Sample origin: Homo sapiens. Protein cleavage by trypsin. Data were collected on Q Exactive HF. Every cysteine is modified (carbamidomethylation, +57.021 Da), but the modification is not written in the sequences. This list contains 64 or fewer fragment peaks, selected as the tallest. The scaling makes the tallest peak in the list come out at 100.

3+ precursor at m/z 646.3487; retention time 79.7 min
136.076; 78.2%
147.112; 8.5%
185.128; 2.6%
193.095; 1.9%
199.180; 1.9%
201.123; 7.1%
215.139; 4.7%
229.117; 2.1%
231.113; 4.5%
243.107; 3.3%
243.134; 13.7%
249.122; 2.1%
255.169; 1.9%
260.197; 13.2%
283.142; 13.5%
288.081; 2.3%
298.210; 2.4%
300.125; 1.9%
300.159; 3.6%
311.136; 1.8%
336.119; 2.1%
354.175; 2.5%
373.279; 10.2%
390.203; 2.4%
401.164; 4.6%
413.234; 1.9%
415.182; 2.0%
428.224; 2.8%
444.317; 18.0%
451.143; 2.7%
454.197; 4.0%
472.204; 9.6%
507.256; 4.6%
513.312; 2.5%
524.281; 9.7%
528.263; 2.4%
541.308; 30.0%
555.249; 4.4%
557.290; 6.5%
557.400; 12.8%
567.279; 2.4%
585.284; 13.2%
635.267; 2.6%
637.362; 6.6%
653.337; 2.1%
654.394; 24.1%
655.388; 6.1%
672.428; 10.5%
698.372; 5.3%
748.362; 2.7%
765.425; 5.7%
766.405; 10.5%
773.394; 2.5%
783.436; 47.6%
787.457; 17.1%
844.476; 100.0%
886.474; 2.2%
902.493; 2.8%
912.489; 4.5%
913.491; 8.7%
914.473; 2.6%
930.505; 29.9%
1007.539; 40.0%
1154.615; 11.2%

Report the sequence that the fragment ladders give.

The precursor at m/z 646.3487, charge 3+, has a neutral mass of 1936.024 Da.

From the C-terminus, the y series, with water plus one proton (19.018) as its origin:
y1 147.112: +128.094 = K
y2 260.197: +113.085 = L/I
y3 373.279: +113.082 = L/I
y4 444.317: +71.038 = A
y5 557.400: +113.083 = L/I
y6 672.428: +115.028 = D
y7 787.457: +115.029 = D
y8 844.476: +57.019 = G
y9 1007.539: +163.063 = Y
y10 1154.615: +147.076 = F
Between the last y ion and the whole peptide (MH+): 782.42 = an unresolved gap

The b series is read from the N-terminus and starts from a proton (1.007):
b? 428.224: +427.217 = an unresolved gap
b? 541.308: +113.084 = L/I
b? 654.394: +113.086 = L/I
b? 783.436: +129.042 = E
b? 930.505: +147.069 = F

Partial sequence: <gap 427.217>LLEFYGDDLALLK. L is written for L/I.

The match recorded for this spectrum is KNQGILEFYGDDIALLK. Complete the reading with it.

427.217: KNQG, 427.218 by calculation
The whole peptide comes to 1936.031 Da, against 1936.024 measured.

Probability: 0.99
Peak labels: 147.112 is y1 +K; 260.197 is y2 +L; 373.279 is y3 +L; 444.317 is y4 +A; 557.400 is y5 +I; 672.428 is y6 +D; 787.457 is y7 +D; 844.476 is y8 +G; 1007.539 is y9 +Y; 1154.615 is y10 +F; 428.224 is b4; 541.308 is b5 +I; 654.394 is b6 +L; 783.436 is b7 +E; 930.505 is b8 +F; 354.175 is b3-NH3; 524.281 is b5-NH3; 637.362 is b6-NH3; 765.425 is b7-H2O; 766.405 is b7-NH3; 912.489 is b8-H2O; 567.279 is b10-NH3 2+; 513.312 is a5; 185.128 is internal IA; 201.123 is internal DI-CO; 215.139 is internal LE-CO; 229.117 is internal DI; 243.107 is internal NQ; 243.134 is internal LE; 283.142 is internal FY-CO; 288.081 is internal GDD; 298.210 is internal IAL; 311.136 is internal FY; 336.119 is internal YGD; 390.203 is internal LEF; 401.164 is internal GDDI; 415.182 is internal DDIA; 451.143 is internal YGDD; 136.076 is imm Y